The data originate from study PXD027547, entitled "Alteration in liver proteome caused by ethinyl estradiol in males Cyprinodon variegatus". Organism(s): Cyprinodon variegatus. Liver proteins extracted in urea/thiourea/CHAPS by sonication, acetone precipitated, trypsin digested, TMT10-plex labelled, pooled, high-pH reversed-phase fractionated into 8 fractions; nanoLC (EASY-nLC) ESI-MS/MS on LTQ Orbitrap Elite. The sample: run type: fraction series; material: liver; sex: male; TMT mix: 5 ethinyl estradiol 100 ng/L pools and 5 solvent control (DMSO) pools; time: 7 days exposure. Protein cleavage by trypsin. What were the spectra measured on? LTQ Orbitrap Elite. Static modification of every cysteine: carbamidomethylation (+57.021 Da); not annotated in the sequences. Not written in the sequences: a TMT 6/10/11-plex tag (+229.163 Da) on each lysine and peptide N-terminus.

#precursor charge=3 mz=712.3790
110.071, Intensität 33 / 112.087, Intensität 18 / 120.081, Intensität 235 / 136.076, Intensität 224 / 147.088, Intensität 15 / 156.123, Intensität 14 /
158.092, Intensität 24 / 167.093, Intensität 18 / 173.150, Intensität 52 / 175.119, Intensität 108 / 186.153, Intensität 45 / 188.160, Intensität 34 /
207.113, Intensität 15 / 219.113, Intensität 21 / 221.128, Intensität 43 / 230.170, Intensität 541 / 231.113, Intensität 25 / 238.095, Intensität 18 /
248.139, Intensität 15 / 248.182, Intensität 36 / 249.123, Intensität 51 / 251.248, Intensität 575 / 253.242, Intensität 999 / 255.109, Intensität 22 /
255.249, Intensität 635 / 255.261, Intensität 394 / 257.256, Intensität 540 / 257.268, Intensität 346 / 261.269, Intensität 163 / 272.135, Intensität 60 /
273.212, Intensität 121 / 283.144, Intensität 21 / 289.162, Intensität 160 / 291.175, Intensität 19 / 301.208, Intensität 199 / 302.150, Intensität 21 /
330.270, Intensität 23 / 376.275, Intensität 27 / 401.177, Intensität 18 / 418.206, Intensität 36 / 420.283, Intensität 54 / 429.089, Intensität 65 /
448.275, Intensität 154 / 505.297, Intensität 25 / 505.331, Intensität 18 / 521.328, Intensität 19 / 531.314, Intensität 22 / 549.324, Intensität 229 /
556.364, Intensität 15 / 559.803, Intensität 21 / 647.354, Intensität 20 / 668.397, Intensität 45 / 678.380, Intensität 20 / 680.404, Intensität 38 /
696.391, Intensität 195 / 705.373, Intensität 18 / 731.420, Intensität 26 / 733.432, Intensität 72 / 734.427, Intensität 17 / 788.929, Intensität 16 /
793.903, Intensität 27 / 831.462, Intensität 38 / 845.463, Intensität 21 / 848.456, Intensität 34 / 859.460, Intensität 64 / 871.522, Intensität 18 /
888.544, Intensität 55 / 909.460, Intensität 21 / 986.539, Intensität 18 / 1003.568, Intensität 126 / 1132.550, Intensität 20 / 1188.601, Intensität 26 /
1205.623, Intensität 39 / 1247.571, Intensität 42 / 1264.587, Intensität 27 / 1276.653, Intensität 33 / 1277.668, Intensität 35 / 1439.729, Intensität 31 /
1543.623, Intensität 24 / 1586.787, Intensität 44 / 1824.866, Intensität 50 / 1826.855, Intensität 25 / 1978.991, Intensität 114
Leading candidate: AFTFYASDDKLENR (very high, 99%)
Modified residues: only the fixed ones | Elemental formula: C91[13C]8H149N21[15N]2O29 | Calculated mass: 2134.1101 Da | Precursor error: +2.4 ppm | Neutral mass: 2134.115 Da | Stretches of unproven order: K10-L11
Peak identities: y1+ 175.119 | y2+ 289.162 | y3+ 418.206 | y5+ 888.544 | y6+ 1003.568 | y7++ 559.803 | y8+ 1205.623 | y9+ 1276.653 | y10+ 1439.729 | y11+ 1586.787 | y11++ 793.903 | b1+ 301.208 | b2+ 448.275 | b3+ 549.324 | b4+ 696.391 | b5+ 859.460 | b8+ 1132.550 | b9+ 1247.571 | y1-NH3+ 158.092 | y2-NH3+ 272.135 | y3-NH3+ 401.177 | y5-NH3+ 871.522 | y6-NH3+ 986.539 | y8-NH3+ 1188.601 | b3-H2O+ 531.314 | b4-H2O+ 678.380 | a1+ 273.212 | a2+ 420.283 | a3+ 521.328 | a4+ 668.397 | a5+ 831.462 | immonium R-NH3 112.087 | immonium F 120.081 | immonium Y 136.076 | tag ion 230.170